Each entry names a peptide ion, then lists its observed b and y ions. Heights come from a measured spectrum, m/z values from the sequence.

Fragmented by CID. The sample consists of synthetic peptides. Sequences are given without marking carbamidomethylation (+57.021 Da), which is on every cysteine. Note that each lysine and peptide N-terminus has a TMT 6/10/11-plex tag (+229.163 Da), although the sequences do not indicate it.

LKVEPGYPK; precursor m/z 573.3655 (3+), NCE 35
237.168 3 y2 2+
318.700 3 y3 2+
343.254 2 b1
350.760 8 b2 2+
376.276 4 y1
395.737 5 y5 2+
400.294 14 b3 2+
464.815 100 b4 2+
473.328 45 y2
513.342 6 b5 2+
541.852 12 b6 2+
623.384 38 b7 2+
636.392 5 y3
688.421 7 y8 2+
693.413 4 y4
700.512 1 b2
790.466 55 y5
799.581 2 b3
919.509 3 y6
928.623 9 b4
1018.577 1 y7
1245.761 3 b7

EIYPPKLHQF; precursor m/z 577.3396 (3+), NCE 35
294.145 9 y2
359.213 9 b1
431.204 18 y3
472.297 18 b2
499.803 5 y6 2+
544.288 18 y4
548.329 34 y7 2+
593.865 50 b6 2+
629.861 2 y8 2+
635.360 39 b3
650.407 89 b7 2+
686.403 5 y9 2+
718.937 100 b8 2+
732.413 2 b4
782.966 5 b9 2+
998.598 7 y6

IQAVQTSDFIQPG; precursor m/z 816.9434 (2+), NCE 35
301.151 8 y3
343.254 5 b1
414.235 3 y4
471.313 3 b2
542.350 5 b3
641.418 31 b4
676.330 2 y6
763.362 2 y7
769.477 24 b5
864.410 2 y8
870.525 10 b6
957.557 6 b7
992.468 3 y9
1072.584 29 b8
1219.652 21 b9
1332.736 37 b10
1460.795 100 b11

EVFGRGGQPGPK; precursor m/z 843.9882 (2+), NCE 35
359.213 14 b1
376.276 4 y1
458.281 13 b2
466.761 1 b7 2+
473.328 23 y2
513.306 2 y8 2+
530.350 10 y3
541.817 3 y9 2+
579.317 1 b9 2+
605.350 8 b3
607.828 4 b10 2+
615.351 5 y10 2+
627.403 100 y4
656.354 5 b11 2+
662.371 3 b4
664.885 65 y11 2+
755.461 2 y5
812.483 15 y6
818.472 12 b5
869.504 18 y7
875.494 2 b6
932.515 6 b7
1025.605 2 y8
1060.574 67 b8
1082.627 13 y9
1157.626 2 b9
1214.648 9 b10
1229.695 13 y10
1311.701 5 b11
1328.764 12 y11

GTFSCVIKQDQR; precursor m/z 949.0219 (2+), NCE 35
303.178 37 y2
388.239 3 b2
418.204 4 y3
535.308 5 b3
546.263 2 y4
622.340 4 b4
676.394 4 b8 2+
681.872 1 y9 2+
740.423 5 b9 2+
755.406 2 y10 2+
782.370 6 b5
797.937 19 b10 2+
805.930 2 y11 2+
861.966 15 b11 2+
881.439 10 b6
903.521 22 y5
994.523 10 b7
1016.605 8 y6
1115.673 5 y7
1275.704 4 y8
1351.781 8 b8
1362.736 9 y9
1479.839 5 b9
1509.805 2 y10
1594.866 100 b10
1610.852 2 y11
1722.925 3 b11

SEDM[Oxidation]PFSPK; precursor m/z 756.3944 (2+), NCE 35
376.276 7 y1
446.245 2 b2
473.328 7 y2
560.361 3 y3
561.272 21 b3
707.429 88 y4
708.307 100 b4
804.482 5 y5
805.360 2 b5
951.517 8 y6
952.428 5 b6
1039.460 3 b7

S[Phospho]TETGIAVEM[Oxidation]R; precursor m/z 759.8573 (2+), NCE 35
322.154 8 y2
397.169 4 b1
451.197 4 y3
550.265 3 y4
621.302 10 y5
627.259 6 b3
728.307 100 b4
734.387 3 y6
785.328 2 b5
791.408 6 y7
892.456 7 y8
898.412 9 b6
969.449 5 b7
1021.498 2 y9
1068.518 6 b8
1122.546 7 y10
1197.560 9 b9
1344.596 3 b10

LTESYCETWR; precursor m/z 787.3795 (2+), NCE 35
343.254 44 b1
361.198 11 y2
376.163 12 y5 2+
444.302 18 b2
462.246 60 y3
501.211 1 y7 2+
573.345 79 b3
591.289 14 y4
616.256 3 y9 2+
660.377 30 b4
751.319 29 y5
823.440 30 b5
914.383 18 y6
983.471 26 b6
1001.415 82 y7
1112.513 84 b7
1130.457 44 y8
1213.561 60 b8
1231.505 100 y9
1399.640 48 b9